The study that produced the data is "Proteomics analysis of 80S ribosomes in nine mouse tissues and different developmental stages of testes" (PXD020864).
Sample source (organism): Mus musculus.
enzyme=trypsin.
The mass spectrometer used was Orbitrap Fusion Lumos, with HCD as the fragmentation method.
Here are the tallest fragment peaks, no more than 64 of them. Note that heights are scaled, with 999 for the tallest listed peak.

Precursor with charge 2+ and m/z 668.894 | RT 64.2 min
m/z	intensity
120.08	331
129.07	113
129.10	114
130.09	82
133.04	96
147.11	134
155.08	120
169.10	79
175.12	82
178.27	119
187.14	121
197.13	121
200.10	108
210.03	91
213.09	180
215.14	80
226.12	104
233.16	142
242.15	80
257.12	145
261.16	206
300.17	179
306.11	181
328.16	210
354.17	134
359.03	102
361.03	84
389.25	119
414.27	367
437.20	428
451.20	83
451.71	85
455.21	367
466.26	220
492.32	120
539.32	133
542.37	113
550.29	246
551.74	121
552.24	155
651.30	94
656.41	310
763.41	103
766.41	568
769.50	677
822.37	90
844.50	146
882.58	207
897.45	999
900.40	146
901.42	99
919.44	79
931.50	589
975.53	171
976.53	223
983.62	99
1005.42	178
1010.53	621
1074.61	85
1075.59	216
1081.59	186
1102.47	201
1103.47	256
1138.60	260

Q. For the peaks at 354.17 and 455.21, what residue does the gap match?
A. The gap equals 101.04 and corresponds to threonine (T), which has a residue mass of 101.05.

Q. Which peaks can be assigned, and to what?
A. 147.11 -> y1+ | 414.27 -> y4+ | 542.37 -> y5+ | 656.41 -> y6+ | 769.50 -> y7+ | 882.58 -> y8+ | 983.62 -> y9+ | 492.32 -> y9++ | 354.17 -> b3+ | 455.21 -> b4+ | 129.10 -> y1-H2O+ | 130.09 -> y1-NH3+ | 437.20 -> b4-H2O+ | 550.29 -> b5-H2O+ | 197.13 -> a2+

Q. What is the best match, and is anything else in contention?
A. (pyro)-QLETILNKPGLK
Chance of being right: 99%
Probable second peptide in the scan: GAAGALMVYDITR (2+, m/z 669.35): 129.07 -> b2+ | 175.12 -> y1+ | 200.10 -> b3+ | 257.12 -> b4+ | 328.16 -> b5+ | 389.25 -> y3+ | 766.41 -> y6+ | 897.45 -> y7+ | 1010.53 -> y8+ | 1138.60 -> y10+